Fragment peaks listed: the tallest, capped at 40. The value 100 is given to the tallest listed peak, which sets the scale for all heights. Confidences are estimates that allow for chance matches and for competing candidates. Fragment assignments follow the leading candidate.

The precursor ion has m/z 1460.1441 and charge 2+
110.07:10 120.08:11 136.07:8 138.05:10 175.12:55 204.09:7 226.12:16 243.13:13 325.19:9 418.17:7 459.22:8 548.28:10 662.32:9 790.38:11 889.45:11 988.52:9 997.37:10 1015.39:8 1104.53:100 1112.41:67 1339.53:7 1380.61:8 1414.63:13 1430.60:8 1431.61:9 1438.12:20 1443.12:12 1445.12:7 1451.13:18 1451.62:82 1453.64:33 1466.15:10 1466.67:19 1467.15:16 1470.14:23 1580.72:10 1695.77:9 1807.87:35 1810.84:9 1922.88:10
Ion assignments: 175.12: y1 | 548.28: y4 | 662.32: y5 | 790.38: y6 | 889.45: y7 | 988.52: y8 | 1580.72: y13 | 1807.87: y15 | 1922.88: y16 | 1104.53: y18²⁺ | 997.37: b8 | 1112.41: b9 | 1339.53: b11 | 418.17: y3-NH3 | 1451.13: prec-H2O²⁺ | 1451.62: prec-NH3²⁺ | 120.08: imm(F)
Candidate peptides:
- MGFC[+57.0215]TDREDINSLC[+57.0215]MTVVQNLMER: 90%
Modified residues: carbamidomethylation on C4 and carbamidomethylation on C14 | Elemental formula: C118H195N35O41S5 | Theoretical neutral mass: 2918.2853 Da | Explained intensity: 62% | Bond coverage: 10 of 23 | Protein: Hydroxymethylglutaryl-CoA synthase, cytoplasmic (HMGCS1, Q01581) | Protein positions: 56-79 | Order not fixed by the main ion series: M1-D6, R7-E8, I10-N11, S12-T16, L21-E23

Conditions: Taxonomy: Homo sapiens. Recorded for this sample: extract: whole proteome; method: triplex SILAC (light/medium/heavy), basic reversed-phase fractionation, Q Exactive; silac mix: light lenalidomide 1 uM, medium lenalidomide 10 uM, heavy DMSO; fraction: 21. Cleavage enzyme: trypsin. Fragmentation type: HCD.